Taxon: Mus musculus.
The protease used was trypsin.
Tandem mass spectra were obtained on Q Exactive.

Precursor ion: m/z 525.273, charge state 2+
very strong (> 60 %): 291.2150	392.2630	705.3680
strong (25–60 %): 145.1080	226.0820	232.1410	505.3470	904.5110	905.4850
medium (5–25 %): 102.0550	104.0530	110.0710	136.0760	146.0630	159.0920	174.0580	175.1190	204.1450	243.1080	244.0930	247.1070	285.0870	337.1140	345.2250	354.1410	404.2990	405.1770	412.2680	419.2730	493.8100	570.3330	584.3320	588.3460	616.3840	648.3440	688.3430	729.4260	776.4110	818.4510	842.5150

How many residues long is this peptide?
The peptide has 7 residues.

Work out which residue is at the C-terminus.
Lysine, i.e. K.

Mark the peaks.
291.22 = y1 +K[+144.1021], 392.26 = y2 +T, 505.35 = y3 +L, 174.06 = b1 +[+42.0106]-M, 616.38 = y4-NH3, 729.43 = y5-H2O, 285.09 = b2-H2O, 146.06 = a1, 102.06 = immonium E, 104.05 = immonium M, 145.11 = intact tag

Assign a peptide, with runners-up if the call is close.
[+42.0106]-MENQLTK[+144.1021]
Match confidence: high, 99%